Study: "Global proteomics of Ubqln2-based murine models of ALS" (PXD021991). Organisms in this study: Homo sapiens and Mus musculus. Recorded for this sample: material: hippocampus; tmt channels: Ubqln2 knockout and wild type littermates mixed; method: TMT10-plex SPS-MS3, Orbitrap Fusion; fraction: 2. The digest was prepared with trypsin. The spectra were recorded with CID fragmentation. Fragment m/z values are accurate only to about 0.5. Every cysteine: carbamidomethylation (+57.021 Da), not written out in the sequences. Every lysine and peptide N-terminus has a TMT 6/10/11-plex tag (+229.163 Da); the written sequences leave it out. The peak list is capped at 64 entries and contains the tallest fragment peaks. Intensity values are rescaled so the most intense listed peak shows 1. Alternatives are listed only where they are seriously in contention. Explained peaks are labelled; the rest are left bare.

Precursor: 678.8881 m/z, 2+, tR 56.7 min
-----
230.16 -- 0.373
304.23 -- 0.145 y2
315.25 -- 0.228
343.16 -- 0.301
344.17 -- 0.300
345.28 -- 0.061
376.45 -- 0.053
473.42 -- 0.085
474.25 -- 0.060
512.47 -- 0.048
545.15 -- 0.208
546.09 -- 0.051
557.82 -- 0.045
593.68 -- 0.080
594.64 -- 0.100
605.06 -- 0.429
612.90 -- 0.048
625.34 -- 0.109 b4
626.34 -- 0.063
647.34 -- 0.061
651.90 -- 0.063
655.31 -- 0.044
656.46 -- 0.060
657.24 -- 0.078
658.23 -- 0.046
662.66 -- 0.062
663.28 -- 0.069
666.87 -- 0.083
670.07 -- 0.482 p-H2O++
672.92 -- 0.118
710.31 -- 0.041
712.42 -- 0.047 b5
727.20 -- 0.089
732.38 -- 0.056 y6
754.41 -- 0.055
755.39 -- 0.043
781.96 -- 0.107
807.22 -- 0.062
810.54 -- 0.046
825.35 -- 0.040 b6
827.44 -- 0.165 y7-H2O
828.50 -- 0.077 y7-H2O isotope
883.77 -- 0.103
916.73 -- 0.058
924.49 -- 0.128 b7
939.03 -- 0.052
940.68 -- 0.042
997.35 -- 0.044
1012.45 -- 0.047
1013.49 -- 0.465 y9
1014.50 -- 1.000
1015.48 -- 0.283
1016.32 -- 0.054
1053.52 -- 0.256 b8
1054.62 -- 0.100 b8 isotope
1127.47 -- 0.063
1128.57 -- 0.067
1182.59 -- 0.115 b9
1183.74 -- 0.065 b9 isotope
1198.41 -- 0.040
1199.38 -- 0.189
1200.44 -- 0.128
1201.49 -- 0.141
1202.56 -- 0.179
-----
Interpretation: NPAISLVEER [0.99]
Monoisotopic mass: 1355.7612 Da | Mass error: +0.4 ppm